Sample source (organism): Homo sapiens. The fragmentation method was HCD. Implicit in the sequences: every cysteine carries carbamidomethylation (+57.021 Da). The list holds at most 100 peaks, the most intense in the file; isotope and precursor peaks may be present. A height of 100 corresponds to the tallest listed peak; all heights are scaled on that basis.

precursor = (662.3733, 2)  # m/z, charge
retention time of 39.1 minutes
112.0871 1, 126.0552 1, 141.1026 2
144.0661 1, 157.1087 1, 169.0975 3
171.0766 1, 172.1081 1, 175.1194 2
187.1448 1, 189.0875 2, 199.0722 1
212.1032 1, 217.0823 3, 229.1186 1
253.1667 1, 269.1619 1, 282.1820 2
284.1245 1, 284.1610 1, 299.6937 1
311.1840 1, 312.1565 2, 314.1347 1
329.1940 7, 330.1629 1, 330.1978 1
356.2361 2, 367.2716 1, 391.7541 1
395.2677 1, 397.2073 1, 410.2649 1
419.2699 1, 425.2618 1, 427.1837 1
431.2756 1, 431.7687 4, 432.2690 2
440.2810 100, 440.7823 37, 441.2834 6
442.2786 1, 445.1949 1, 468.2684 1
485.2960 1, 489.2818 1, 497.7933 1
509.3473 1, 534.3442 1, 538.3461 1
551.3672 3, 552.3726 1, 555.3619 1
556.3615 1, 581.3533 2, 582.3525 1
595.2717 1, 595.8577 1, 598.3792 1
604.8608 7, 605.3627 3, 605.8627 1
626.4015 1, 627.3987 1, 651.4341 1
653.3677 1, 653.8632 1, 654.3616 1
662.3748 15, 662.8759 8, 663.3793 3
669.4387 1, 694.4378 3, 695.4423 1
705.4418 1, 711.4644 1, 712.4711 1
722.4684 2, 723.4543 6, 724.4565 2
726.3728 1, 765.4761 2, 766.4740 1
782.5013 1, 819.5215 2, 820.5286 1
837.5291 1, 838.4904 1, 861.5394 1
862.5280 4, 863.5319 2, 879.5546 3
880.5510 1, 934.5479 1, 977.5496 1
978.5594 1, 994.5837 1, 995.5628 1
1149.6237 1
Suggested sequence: DTLDPALLRPGR (confidence 0.99)
Molecular formula: C57H98N18O18 | Calculated mass: 1322.7306 Da | Error: +1.1 ppm | Intensity explained: 89% | Measured neutral mass: 1322.732 Da
Peak identities:
112.0871	imm. R-NH3
141.1026	PA-CO internal
157.1087	y1-H2O
169.0975	PA internal
175.1194	y1
189.0875	a2
199.0722	b2-H2O
217.0823	b2
229.1186	LD internal
282.1820	PAL internal
284.1245	DPA internal
311.1840	y3-H2O
312.1565	b3-H2O
329.1940	y3
330.1629	b3
330.1978	y3 iso1
356.2361	y6²⁺
391.7541	y7²⁺
395.2677	PALL internal
397.2073	LDPA internal
427.1837	b4-H2O
431.7687	y8-NH3²⁺
432.2690	y8-NH3²⁺ iso1
440.2810	y8²⁺
440.7823	y8²⁺ iso1
441.2834	y8²⁺ iso2
445.1949	b4
468.2684	y4-NH3
485.2960	y4
497.7933	y9²⁺
551.3672	PALLR internal
552.3726	PALLR internal iso1
581.3533	y5-NH3
582.3525	y5-NH3 iso1
595.2717	b6-H2O
595.8577	y11-H2O²⁺
598.3792	y5
604.8608	y11²⁺
605.3627	y11²⁺ iso1
605.8627	y11²⁺ iso2
653.3677	prec-H2O²⁺
653.8632	prec-NH3²⁺
654.3616	prec-NH3²⁺ iso1
662.3748	prec²⁺
662.8759	prec²⁺ iso1
663.3793	prec²⁺ iso2
694.4378	y6-NH3
695.4423	y6-NH3 iso1
711.4644	y6
712.4711	y6 iso1
726.3728	b7
765.4761	y7-NH3
766.4740	y7-NH3 iso1
782.5013	y7
862.5280	y8-NH3
863.5319	y8-NH3 iso1
879.5546	y8
880.5510	y8 iso1
977.5496	b9-H2O
978.5594	b9-H2O iso1
994.5837	y9
995.5628	b9
1149.6237	b11